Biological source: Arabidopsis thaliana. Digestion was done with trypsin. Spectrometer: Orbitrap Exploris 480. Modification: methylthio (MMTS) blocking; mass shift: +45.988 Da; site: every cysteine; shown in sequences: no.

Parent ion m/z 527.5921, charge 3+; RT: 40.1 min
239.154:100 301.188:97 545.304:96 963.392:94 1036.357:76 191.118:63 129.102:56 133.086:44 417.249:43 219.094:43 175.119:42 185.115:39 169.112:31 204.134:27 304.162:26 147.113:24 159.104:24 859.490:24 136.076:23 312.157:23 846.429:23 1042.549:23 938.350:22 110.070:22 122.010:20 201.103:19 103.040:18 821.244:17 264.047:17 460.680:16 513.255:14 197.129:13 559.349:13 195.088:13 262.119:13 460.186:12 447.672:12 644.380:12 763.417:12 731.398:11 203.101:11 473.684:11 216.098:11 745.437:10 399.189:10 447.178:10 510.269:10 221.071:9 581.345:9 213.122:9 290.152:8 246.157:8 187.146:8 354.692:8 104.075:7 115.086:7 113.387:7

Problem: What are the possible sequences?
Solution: CNFKPVDSVQIER
Probability correct: 0.99
Other candidates: nothing close

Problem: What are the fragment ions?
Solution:
545.304 y4
417.249 y3
175.119 y1
304.162 y2
312.157 internal PVD
846.429 y7
1042.549 y9
122.010 a1
264.047 b2
460.680 b8-NH3^2+
460.186 b8-H2O^2+
644.380 y5
731.398 y6
399.189 internal PVDS

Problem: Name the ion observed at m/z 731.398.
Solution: That peak, m/z 731.398, is y6: the last 6 residues (SVQIER), charge 1+.

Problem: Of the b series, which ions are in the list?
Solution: b2.

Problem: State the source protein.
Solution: AT5g04600/T32M21_200 (T32M21_200, Q9LZ65), residues 151 to 163.